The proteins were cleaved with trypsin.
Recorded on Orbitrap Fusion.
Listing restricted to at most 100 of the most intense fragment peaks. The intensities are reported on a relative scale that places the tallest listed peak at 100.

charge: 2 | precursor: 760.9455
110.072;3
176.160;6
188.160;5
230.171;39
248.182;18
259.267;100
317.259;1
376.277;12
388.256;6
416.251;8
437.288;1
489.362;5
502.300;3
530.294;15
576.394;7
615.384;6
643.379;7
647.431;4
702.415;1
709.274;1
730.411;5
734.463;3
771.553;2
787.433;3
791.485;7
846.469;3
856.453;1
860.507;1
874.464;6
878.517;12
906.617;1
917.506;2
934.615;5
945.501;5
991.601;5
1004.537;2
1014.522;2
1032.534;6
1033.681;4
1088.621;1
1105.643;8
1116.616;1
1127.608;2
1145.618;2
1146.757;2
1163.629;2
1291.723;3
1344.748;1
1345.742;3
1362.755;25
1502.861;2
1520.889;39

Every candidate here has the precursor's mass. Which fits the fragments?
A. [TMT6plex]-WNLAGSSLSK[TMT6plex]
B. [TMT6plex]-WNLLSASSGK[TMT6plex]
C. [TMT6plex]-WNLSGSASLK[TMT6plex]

The answer is C.

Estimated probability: 0.99
Fragment matches:
230.171,whole tag
376.277,y1
388.256,a1
416.251,b1
489.362,y2
502.300,a2
530.294,b2
576.394,y3
615.384,a3
643.379,b3
647.431,y4
702.415,a4
730.411,b4
734.463,y5
787.433,b5
791.485,y6
846.469,a6
856.453,b6-H2O
860.507,y7-H2O
874.464,b6
878.517,y7
917.506,a7
945.501,b7
991.601,y8
1004.537,a8
1014.522,b8-H2O
1032.534,b8
1088.621,y9-NH3
1105.643,y9
1127.608,b9-H2O
1145.618,b9
1520.889,precursor